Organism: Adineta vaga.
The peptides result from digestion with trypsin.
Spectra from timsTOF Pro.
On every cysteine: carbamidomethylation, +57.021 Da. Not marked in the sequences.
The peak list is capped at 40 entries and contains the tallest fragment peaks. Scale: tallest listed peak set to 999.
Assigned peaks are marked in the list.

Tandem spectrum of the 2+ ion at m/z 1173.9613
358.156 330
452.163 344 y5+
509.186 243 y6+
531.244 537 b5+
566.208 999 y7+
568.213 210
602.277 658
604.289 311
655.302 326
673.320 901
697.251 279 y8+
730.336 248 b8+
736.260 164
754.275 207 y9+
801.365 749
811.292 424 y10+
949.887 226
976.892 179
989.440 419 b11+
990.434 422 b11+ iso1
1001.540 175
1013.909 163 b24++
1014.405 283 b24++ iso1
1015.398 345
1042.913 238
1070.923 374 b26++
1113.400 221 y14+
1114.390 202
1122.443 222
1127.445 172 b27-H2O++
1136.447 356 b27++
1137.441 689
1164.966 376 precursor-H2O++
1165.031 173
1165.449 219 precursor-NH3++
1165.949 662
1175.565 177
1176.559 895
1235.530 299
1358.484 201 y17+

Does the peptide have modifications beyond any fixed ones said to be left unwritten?
None to report.

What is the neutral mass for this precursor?
(m/z − 1.00728) × 2 = 2345.908 Da.

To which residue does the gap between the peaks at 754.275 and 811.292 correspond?
Measured gap 57.017 versus residue mass 57.021: a match to glycine (G).

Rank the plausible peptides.
SEKDAGAAAGMGGMGGGMGGMGGMGGMG
ID confidence: 0.99

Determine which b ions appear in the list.
b5, b8, b11, b24, b26 and b27.

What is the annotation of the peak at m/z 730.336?
m/z 730.336 is identified as b8+, representing the first 8 residues (SEKDAGAA), charge 1+.

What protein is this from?
Heat shock protein 60 (IZO911_LOCUS41497, A0A815N8B0, Adineta steineri), residues 872 to 899; it is shared, with other genes numbering 3.